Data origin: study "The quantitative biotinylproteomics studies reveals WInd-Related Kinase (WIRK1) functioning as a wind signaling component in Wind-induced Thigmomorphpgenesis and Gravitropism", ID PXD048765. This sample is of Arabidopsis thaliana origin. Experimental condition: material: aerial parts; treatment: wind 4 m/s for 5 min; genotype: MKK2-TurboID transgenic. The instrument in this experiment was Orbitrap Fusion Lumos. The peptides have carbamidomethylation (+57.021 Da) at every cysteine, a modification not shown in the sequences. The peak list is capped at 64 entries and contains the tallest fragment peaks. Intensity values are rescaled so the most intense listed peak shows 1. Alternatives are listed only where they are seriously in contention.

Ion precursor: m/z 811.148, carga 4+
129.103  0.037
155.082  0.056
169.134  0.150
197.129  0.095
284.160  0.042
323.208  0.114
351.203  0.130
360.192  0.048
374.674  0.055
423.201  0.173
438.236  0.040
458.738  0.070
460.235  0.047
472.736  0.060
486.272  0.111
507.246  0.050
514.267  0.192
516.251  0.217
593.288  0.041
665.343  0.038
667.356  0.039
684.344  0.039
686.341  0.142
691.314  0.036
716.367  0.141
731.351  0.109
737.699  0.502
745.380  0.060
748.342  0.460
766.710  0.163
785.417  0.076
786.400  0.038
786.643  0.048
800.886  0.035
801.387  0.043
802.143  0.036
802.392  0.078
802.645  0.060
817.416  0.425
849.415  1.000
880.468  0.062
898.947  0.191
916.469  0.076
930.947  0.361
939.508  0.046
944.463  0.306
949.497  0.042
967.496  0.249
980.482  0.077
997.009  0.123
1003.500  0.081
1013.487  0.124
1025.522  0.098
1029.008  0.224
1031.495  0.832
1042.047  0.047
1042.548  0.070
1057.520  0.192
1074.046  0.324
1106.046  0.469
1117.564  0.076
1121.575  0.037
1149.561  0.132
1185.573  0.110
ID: unassigned
Precursor neutral mass: 3240.563 Da